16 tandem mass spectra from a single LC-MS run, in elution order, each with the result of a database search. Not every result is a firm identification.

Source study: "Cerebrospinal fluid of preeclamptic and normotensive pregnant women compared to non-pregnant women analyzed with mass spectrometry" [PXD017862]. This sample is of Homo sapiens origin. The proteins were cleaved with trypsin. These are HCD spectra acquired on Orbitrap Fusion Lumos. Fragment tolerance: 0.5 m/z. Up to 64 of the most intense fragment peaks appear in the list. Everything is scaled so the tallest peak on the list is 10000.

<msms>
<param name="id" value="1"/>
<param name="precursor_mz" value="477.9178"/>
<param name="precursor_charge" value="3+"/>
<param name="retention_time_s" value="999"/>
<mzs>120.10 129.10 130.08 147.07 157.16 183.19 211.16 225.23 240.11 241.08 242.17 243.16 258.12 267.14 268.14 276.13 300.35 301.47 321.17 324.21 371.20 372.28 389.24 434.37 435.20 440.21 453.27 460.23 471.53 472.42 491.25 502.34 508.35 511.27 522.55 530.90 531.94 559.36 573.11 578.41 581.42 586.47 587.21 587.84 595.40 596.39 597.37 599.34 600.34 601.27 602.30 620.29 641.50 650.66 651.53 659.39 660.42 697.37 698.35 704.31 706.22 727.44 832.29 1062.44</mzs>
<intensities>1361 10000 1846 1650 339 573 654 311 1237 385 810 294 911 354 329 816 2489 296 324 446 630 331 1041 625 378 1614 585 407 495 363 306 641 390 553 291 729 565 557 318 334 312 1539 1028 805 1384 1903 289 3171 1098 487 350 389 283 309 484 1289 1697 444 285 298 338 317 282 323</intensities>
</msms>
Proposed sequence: EQEKSYMKFLK at M+1 [strong]
Species: Homo sapiens
Order not shown by the fragments: E3-F9
Marked peaks: imm. F at 120.10, y1-18 at 129.10, y1 at 147.07, b2-18 at 240.11, y2-18 at 242.17, b2 at 258.12, y7-18^3 at 300.35, y3-18 at 389.24, b9^2 at 586.47, y9^2 at 587.21, y10^2 at 651.53

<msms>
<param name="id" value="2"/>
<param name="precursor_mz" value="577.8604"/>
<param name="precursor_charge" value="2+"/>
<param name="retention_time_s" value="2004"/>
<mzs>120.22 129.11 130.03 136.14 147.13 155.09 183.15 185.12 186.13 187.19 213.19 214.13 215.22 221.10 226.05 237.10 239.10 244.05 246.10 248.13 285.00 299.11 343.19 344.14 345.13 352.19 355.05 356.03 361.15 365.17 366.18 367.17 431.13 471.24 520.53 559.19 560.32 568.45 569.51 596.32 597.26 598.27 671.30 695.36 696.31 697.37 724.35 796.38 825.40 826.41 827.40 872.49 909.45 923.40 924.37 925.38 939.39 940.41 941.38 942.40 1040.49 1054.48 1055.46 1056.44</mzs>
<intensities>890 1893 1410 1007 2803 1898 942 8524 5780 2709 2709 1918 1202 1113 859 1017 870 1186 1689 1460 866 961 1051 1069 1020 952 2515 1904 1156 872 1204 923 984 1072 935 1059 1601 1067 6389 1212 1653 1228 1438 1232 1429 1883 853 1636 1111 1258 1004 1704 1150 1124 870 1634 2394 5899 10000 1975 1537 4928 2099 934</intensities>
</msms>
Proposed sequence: QGLERLLVPK at M+2 [moderate]
Marked peaks: y1-18 at 129.11, y1 at 147.13, y2 at 244.05, b3 at 299.11, y3 at 343.19, y5 at 569.51, b6 at 697.37, b8 at 909.45

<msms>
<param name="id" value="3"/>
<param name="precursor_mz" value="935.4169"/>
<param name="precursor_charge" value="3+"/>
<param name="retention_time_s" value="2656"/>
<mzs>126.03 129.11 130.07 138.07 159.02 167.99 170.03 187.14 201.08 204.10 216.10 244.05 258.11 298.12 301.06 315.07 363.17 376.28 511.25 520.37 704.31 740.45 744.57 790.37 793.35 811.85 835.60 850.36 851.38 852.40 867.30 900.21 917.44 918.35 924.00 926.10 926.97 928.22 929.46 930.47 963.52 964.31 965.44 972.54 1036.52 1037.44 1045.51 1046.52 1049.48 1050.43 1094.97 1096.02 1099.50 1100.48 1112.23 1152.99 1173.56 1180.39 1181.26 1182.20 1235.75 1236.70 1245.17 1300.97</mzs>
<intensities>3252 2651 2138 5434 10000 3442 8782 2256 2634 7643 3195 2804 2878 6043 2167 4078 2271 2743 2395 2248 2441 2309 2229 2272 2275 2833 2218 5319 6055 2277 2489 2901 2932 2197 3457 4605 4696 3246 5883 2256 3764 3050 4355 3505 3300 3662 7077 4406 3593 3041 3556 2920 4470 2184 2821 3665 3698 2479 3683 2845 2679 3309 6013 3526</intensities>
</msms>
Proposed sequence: WQEGNVFSC(cam)SVMHEALHN(deam)HYTQK at M+1 [moderate]; WQEGN(deam)VFSC(cam)SVMHEALHNHYTQK at M+1 [very weak]
Species: Homo sapiens
Marked peaks, assuming the first: y1-18 at 129.11, y2^2 at 138.07, imm. W at 159.02, y2-17 at 258.11, b2 at 315.07, y3 at 376.28, b12-18^2 or b18-18^3 at 704.31, y7 or y15^2 at 928.22, y17^2 at 1045.51, y18^2 at 1094.97, y20^2 at 1180.39, y21^2 at 1245.17

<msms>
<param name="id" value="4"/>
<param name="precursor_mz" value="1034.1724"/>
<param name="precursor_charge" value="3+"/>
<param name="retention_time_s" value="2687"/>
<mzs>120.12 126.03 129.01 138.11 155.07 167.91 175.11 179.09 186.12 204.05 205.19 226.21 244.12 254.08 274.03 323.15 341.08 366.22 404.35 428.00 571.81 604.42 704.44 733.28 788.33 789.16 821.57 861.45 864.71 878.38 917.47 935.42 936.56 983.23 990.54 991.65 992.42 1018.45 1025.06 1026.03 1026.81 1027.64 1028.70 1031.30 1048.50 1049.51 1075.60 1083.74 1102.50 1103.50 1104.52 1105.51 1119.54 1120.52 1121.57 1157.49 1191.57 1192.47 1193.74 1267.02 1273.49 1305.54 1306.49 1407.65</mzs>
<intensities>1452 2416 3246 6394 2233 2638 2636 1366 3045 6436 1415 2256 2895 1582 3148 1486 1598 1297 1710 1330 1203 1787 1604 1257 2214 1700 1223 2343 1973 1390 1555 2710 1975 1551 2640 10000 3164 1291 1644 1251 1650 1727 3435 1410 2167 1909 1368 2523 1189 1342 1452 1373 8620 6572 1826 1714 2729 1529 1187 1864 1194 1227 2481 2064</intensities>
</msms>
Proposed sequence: KLSENTDFLAPGVSSFTDSNQ(deam)QESITKR [strong]; KLSENTDFLAPGVSSFTDSNQQ(deam)ESITKR [very weak]
Localization is not certain.
Species: Homo sapiens
Order not shown by the fragments: K1-D7, P11-G12, V13-S14, S15-F16, S24-I25, T26-K27
Marked peaks, assuming the first: imm. F at 120.12, y1 at 175.11, y3 at 404.35, y5 at 604.42, y12^2 at 704.44, y6 at 733.28, b7 at 788.33, y14^2 at 821.57, y7 at 861.45, b8-18 at 917.47, b8 at 935.42, b8 isotope at 936.56, y8 at 990.54, y18^2 at 991.65, b9 at 1048.50, y20^2 at 1083.74, b10-17 at 1102.50, y9 at 1104.52, b10 at 1119.54, y21^2 at 1157.49, y10 at 1191.57, y10 isotope at 1192.47, b12 at 1273.49, y11 at 1306.49, y12 at 1407.65

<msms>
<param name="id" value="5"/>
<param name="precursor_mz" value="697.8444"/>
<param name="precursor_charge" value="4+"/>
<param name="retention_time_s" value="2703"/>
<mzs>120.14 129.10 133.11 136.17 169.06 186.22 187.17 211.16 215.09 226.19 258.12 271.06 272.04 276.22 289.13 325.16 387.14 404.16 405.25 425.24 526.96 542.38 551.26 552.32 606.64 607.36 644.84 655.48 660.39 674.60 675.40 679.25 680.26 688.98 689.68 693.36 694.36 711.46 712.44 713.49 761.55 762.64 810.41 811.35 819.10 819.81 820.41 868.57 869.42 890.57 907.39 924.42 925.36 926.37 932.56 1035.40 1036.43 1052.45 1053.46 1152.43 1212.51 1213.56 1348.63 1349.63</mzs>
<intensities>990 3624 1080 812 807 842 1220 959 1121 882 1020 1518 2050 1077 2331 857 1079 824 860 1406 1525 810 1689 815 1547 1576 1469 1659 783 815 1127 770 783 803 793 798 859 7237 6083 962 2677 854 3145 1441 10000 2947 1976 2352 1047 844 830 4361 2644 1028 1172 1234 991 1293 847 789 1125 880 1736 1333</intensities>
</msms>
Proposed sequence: C(cam)KPVNTFVHEPLVDVQNVC(cam)FQEK at M+1 [moderate]
Marked peaks: imm. F at 120.14, y1-18 at 129.10, a1 at 133.11, y2-18 at 258.12, y2 at 276.22, b2 at 289.13, y3-17 at 387.14, y3 at 404.16, y8^2 at 526.96, b9^2 at 542.38, y4 at 551.26, y4 isotope at 552.32, b11^2 at 655.48, b17^3 at 660.39, y5 at 711.46, b13^2 at 761.55, y6 at 810.41, y6 isotope at 811.35, b14^2 at 819.10, b15^2 at 868.57, y7-17 at 907.39, y7 at 924.42, y7 isotope at 925.36, b16^2 at 932.56, y8 at 1052.45, y8 isotope at 1053.46, y19^2 at 1152.43, b10 at 1212.51, b10 isotope at 1213.56, y11-17 at 1348.63, y11-17 isotope at 1349.63

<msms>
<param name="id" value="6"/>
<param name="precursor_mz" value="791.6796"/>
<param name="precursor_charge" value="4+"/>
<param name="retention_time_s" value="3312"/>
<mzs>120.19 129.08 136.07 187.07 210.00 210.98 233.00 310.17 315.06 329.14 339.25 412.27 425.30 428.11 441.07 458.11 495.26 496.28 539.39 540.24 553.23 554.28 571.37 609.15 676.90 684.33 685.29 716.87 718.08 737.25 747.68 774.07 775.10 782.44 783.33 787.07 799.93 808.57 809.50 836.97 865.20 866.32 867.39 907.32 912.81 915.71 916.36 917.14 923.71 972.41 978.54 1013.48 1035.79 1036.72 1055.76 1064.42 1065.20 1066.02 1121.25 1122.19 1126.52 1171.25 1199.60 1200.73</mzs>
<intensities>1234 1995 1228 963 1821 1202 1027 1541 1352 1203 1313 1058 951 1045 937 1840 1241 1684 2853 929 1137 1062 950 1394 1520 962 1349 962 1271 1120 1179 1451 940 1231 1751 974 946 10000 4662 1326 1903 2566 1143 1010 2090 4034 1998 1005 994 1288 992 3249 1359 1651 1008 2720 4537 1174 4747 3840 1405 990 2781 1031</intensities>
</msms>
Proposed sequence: IAGDAPLQGVLGGALTIPC(cam)HVHYLRPPPSR at M+1 [moderate]
Marked peaks: imm. Y at 136.07, b4-18 at 339.25, b5 at 428.11, y5 at 553.23, b16^2 at 718.08, precursor-18^4 at 787.07, y13^2 at 808.57, y25^3 at 912.81, y15^2 at 915.71, y16^2 at 972.41, y20^2 at 1121.25, y22^2 at 1199.60

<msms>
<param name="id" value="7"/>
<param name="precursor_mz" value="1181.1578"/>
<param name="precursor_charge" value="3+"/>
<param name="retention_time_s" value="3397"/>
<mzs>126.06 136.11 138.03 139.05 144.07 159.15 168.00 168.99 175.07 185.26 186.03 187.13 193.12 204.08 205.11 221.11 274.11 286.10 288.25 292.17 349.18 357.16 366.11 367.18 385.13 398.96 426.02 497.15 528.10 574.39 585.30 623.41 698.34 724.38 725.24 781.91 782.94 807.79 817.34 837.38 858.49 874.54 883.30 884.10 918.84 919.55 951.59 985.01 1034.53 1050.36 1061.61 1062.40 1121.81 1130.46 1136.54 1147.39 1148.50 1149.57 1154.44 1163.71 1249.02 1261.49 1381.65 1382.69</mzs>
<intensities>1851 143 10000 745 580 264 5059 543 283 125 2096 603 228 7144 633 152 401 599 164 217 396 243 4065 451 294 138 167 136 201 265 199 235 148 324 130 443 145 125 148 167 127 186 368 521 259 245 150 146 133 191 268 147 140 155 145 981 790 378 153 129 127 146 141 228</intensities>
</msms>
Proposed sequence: C(cam)N(deam)LHATVC(cam)VYDNSKLTC(cam)EC(cam)EHNTTGPDC(cam)GK [very weak]; C(cam)NLHATVC(cam)VYDN(deam)SKLTC(cam)EC(cam)EHNTTGPDC(cam)GK [very weak]; C(cam)NLHATVC(cam)VYDNSKLTC(cam)EC(cam)EHN(deam)TTGPDC(cam)GK [very weak]
Marked peaks, assuming the first: y2-18 at 186.03, y2 at 204.08, y15^2 at 883.30

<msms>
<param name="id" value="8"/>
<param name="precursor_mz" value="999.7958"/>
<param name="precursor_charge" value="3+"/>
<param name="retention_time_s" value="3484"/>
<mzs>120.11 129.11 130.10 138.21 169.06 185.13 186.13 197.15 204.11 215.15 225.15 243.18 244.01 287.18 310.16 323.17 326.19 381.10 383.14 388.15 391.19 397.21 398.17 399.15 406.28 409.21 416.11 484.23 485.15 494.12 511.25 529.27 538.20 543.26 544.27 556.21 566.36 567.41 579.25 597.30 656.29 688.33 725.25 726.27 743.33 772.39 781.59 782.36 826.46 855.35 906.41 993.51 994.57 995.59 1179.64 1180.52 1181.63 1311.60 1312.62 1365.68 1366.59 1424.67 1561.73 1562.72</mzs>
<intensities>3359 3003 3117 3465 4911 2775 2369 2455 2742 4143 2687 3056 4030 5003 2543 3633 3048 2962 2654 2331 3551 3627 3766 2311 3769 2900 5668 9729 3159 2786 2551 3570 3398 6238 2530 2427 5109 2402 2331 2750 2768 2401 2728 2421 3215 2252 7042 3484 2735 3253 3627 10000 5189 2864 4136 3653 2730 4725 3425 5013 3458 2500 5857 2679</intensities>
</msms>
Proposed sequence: N(deam)GNELSDFQTNVDPVGESVSYSIHSTAK at M+1 [moderate]; N(deam)GNELSDFQ(deam)TNVDPVGESVSYSIHSTAK [very weak]
Species: Homo sapiens
Marked peaks, assuming the first: imm. F at 120.11, y1-18 at 129.11, y4^2 at 204.11, b3 at 287.18, a4 or y4-18 at 388.15, b4-18 at 398.17, y4 at 406.28, b4 at 416.11, b5-18 at 511.25, b5 at 529.27, y5 at 543.26, y5 isotope at 544.27, y6 at 656.29, y7 at 743.33, y15-18^2 at 772.39, y15^2 at 781.59, y8 at 906.41, y9 at 993.51, y9 isotope at 994.57, y11 at 1179.64, y11 isotope at 1180.52, y13 at 1365.68, y13 isotope at 1366.59, y15 at 1561.73, y15 isotope at 1562.72

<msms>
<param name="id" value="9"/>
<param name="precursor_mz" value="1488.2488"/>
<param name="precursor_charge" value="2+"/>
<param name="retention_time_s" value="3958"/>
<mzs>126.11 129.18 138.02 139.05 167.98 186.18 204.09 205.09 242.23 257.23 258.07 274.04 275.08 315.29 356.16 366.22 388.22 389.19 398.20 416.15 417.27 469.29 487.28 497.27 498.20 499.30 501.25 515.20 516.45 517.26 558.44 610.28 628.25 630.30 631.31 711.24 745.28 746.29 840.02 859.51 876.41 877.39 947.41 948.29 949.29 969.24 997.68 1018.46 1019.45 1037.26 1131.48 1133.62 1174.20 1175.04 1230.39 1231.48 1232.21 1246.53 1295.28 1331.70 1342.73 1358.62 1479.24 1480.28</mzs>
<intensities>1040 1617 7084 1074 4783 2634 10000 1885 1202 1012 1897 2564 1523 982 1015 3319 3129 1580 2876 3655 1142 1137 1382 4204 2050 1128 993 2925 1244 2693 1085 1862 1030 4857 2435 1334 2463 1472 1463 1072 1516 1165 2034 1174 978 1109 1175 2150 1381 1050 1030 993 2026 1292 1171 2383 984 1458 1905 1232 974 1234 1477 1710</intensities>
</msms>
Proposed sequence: ADQTVLTEDEKKELENLAAMDLELQK at M+1 [weak]; ADQTVLTEDEKKELEN(deam)LAAMDLELQK [very weak]
The extra dalton could be deamidation or an isotope peak.
Species: Homo sapiens
Marked peaks, assuming the first: y2-17 at 258.07, y2 at 275.08, y3 at 388.22, b4-18 at 398.20, b4 at 416.15, b4 isotope at 417.27, a5 at 487.28, b5-18 at 497.27, b5 at 515.20, y4 at 517.26, b6-18 at 610.28, b6 at 628.25, y5 at 630.30, y5 isotope at 631.31, b7-18 at 711.24, y6 at 745.28, y6 isotope at 746.29, y7 at 876.41, y8 at 947.41, y8 isotope at 948.29, y9 at 1018.46, y9 isotope at 1019.45, y10 at 1131.48, y20^2 at 1174.20, b12 at 1358.62

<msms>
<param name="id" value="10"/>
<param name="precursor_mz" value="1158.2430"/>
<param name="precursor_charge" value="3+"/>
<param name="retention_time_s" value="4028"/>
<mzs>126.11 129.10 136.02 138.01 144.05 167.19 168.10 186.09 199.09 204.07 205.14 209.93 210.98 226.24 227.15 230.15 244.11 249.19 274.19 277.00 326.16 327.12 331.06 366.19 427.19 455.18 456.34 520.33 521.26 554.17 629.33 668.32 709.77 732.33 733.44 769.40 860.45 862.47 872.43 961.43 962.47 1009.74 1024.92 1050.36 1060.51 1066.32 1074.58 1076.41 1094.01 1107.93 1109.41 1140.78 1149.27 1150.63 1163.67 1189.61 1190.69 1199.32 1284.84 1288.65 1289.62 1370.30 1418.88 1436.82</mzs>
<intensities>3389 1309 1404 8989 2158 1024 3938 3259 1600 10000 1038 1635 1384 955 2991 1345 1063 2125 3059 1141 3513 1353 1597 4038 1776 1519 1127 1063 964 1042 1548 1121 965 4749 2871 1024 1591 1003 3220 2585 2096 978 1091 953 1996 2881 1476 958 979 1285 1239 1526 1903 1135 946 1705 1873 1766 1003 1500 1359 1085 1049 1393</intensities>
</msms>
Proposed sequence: YLPEVMGDGLANQINNPEVEVDITKPDMTIR at M+1 [strong]
Species: Homo sapiens
Order not shown by the fragments: Y1-L2, P3-M6, G7-L10, N12-N16, P17-E20, P26-D27, M28-R31
Marked peaks: imm. Y at 136.02, a2 at 249.19, b2 at 277.00, y4 at 520.33, y6 at 732.33, y7 at 860.45, y15^2 at 872.43, y8 at 961.43, y9 at 1074.58, y20^2 at 1163.67, y10 at 1189.61, y21^2 at 1199.32, y11 at 1288.65, y11 isotope at 1289.62, y25^2 at 1370.30

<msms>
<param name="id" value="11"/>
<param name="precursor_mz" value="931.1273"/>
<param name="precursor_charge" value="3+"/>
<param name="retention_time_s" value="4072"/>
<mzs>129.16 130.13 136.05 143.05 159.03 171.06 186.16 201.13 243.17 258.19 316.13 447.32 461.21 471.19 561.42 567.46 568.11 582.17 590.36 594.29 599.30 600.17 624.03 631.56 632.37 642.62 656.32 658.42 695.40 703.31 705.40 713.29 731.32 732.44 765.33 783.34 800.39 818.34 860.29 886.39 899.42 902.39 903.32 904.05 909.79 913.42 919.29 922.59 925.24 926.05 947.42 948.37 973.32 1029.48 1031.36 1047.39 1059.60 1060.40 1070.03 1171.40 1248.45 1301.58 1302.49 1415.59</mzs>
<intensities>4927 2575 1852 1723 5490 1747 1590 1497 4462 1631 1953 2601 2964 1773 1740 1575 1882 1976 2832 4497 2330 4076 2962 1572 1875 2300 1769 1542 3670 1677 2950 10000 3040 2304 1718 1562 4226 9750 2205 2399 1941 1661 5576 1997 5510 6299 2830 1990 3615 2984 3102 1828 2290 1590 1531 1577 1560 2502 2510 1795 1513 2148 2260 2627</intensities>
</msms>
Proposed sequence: QLWKPFVSFEQ(deam)NDQPKSGENGLNK [weak]; QLWKPFVSFEQN(deam)DQPKSGENGLNK [very weak]; QLWKPFVSFEQNDQ(deam)PKSGENGLNK [very weak]
Localization is not certain.
Species: Homo sapiens
Marked peaks, assuming the first: y1-18 at 129.16, imm. W at 159.03, y2-18 at 243.17, b9^2 at 567.46, y6-18 at 656.32, y7 at 731.32, y14^2 at 765.33, b6 at 800.39, y8 at 818.34, b7 at 899.42, y16^2 at 903.32, precursor-18^3 at 925.24, y17^2 at 947.42, b17^2 at 1031.36, b18^2 at 1059.60, y19^2 at 1070.03, y11 at 1171.40

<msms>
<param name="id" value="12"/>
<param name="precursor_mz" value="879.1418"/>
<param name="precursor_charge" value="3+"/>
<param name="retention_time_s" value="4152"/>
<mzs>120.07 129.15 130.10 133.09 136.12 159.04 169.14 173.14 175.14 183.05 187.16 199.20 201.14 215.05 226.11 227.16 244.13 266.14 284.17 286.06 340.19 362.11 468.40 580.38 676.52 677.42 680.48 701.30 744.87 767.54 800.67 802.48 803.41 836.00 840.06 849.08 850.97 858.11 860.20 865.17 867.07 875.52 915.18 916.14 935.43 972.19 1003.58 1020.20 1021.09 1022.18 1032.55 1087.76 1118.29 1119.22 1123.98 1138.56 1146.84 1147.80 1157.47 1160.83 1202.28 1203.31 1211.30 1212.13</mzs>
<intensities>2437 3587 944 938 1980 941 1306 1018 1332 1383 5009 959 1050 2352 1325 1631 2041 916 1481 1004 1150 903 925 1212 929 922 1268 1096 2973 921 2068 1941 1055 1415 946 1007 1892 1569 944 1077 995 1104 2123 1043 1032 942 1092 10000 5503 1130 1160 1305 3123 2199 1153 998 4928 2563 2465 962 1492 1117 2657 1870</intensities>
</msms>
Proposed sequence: TLEGPVPLEVIVIDQN(deam)DNRPIFR [very weak]; TLEGPVPLEVIVIDQNDN(deam)RPIFR [very weak]; TLEGPVPLEVIVIDQ(deam)NDNRPIFR [very weak]
Localization is not certain.
Species: Homo sapiens
Marked peaks, assuming the first: imm. F at 120.07, y1 at 175.14, a2 at 187.16, b2 at 215.05, y12^2 at 744.87, y6 at 802.48, y6 isotope at 803.41, b16^2 at 860.20, y15^2 at 915.18, y17^2 at 1020.20, y8 at 1032.55, y19^2 at 1118.29, y20^2 at 1146.84, y21^2 at 1211.30

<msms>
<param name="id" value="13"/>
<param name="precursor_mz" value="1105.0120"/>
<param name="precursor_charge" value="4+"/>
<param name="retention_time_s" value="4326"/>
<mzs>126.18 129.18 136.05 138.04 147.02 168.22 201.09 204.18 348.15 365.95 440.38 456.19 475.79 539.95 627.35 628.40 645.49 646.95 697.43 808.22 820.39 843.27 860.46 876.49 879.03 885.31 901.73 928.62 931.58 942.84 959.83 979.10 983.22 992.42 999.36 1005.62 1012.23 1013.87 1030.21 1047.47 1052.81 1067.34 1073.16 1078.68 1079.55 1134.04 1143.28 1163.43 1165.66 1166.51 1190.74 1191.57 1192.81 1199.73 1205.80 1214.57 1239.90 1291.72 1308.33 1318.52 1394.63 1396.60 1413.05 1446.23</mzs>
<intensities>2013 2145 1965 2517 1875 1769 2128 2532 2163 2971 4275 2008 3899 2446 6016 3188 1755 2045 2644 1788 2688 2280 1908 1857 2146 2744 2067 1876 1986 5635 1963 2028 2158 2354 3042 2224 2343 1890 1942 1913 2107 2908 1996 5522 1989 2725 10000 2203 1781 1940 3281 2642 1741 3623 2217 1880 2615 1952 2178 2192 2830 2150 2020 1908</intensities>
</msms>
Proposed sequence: KKEFEELIDSNHDGIVTAEELESYMDPMNEYNALNEAK at M+1 [moderate]; KKEFEELIDSN(deam)HDGIVTAEELESYMDPMNEYNALNEAK [very weak]; KKEFEELIDSNHDGIVTAEELESYMDPMNEYN(deam)ALNEAK [very weak]
Marked peaks, assuming the first: b2^2 or y1-18 at 129.18, imm. Y at 136.05, y1 at 147.02, y2-17 at 201.09, y6-18 at 627.35, y6-18 isotope at 628.40, y6 at 645.49, y12^2 at 697.43, y14^2 at 820.39, b22^3 at 843.27, a7 at 876.49, b19^2 at 1078.68, y30^3 or b20-18^2 at 1134.04, b20^2 at 1143.28, b21-18^2 at 1190.74, b21^2 at 1199.73

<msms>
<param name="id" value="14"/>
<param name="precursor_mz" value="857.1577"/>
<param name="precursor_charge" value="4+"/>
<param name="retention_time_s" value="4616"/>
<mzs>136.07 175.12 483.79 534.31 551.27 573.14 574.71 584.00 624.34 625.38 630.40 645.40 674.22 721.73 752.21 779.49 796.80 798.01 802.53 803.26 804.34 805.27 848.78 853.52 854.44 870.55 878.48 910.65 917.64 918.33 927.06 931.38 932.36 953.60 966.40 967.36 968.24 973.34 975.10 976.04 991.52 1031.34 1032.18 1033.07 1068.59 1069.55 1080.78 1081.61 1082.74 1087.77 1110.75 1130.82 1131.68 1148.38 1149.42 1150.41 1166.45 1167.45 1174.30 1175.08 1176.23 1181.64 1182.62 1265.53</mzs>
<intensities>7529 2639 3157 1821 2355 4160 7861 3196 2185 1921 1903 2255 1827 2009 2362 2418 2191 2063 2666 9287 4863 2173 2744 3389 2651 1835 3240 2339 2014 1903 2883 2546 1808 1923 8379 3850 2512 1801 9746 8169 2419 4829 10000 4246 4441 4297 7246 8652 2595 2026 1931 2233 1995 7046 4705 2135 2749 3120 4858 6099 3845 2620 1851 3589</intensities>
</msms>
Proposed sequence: unidentified

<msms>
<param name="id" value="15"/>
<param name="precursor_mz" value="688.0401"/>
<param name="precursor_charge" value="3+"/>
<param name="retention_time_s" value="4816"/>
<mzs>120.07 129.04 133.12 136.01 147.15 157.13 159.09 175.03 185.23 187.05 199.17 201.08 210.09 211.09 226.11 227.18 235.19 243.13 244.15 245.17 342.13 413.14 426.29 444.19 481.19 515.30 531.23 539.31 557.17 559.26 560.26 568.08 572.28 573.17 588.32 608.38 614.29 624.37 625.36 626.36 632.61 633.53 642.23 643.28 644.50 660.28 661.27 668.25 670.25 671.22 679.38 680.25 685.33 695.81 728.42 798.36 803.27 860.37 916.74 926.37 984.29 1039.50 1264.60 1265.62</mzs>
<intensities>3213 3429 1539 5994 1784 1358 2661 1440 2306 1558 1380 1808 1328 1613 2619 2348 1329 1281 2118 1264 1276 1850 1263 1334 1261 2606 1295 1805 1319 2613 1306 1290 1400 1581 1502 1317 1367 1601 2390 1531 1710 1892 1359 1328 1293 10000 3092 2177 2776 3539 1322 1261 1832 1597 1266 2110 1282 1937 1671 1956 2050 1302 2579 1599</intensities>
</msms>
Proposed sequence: LAACVNLIPQITSIYEWK [very strong]
Species: Homo sapiens
Order not shown by the fragments: L1-A2, A3-V5, P9-Q10, S13-I14, Y15-W17
Marked peaks: y1-18 at 129.04, imm. Y at 136.01, y1 at 147.15, a2 at 157.13, imm. W at 159.09, b2 at 185.23, y6^2 at 413.14, y3-18 at 444.19, b6 at 572.28, y4 at 625.36, b7-17 at 668.25, b7 at 685.33, b8 at 798.36, y13^2 at 803.27, y7 at 926.37, y8 at 1039.50, y10 at 1264.60, y10 isotope at 1265.62

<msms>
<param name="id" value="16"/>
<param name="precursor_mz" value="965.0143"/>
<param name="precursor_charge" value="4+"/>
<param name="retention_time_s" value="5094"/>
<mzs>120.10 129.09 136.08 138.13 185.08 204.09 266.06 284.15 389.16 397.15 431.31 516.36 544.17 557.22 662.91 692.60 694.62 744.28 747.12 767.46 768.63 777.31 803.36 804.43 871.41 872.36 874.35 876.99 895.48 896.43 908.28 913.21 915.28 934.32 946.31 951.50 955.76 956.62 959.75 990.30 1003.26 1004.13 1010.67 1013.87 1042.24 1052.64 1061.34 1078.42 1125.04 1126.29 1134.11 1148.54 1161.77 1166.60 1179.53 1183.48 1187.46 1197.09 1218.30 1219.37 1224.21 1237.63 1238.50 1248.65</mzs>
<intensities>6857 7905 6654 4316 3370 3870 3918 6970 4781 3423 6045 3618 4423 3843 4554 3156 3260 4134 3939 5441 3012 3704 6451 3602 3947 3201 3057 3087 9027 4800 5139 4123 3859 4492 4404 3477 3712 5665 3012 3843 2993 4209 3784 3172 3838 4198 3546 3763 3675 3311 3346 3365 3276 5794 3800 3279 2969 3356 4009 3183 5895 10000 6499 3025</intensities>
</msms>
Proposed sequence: no peptide assigned